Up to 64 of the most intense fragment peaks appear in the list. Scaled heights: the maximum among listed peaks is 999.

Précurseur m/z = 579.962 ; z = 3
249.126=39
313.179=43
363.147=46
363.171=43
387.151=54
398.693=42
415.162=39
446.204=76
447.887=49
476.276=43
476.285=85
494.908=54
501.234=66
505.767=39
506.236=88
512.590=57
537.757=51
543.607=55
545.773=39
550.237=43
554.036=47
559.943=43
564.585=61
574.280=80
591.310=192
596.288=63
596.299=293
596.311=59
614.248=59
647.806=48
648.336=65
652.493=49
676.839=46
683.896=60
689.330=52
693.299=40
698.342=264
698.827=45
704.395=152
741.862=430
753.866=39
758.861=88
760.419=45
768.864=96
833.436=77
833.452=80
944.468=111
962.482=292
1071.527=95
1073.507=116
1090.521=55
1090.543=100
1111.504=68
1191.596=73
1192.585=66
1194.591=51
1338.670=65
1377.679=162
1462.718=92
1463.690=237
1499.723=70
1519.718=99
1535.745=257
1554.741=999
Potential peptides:
1. ALASGFTQEELDSNKK, 0.99
PTMs: none
Chemical formula: C74H120N20O28
Calculated monoisotopic mass: 1736.8581 Da
Backbone bonds with an ion: 11 of 15
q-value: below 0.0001
Precursor neutral mass: 1736.864 Da
Order not shown by the fragments: A1-A3, S13-N14
Peak assignments:
249.126	internal FT
387.151	internal QEE
476.285	y4
494.908	y13^3+
545.773	y9^2+
574.280	precursor-NH3^3+
591.310	y5
596.299	y10^2+
648.336	b7
689.330	y12-H2O^2+
698.342	y12^2+
704.395	y6
741.862	y13^2+
768.864	y14-NH3^2+
833.436	y7
944.468	y8-H2O
962.482	y8
1073.507	y9-NH3
1090.543	y9
1191.596	y10
1338.670	y11
1377.679	y12-H2O
1463.690	b14
1535.745	y14-H2O

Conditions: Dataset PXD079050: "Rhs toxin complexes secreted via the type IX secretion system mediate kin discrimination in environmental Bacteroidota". The origin of the sample is Chryseobacterium nematophagum. Experimental condition: material: culture supernatant (secreted proteins); genotype: wild type; time: overnight culture; extract: TCA precipitation. Peptides were generated by digestion with trypsin. Run on timsTOF HT.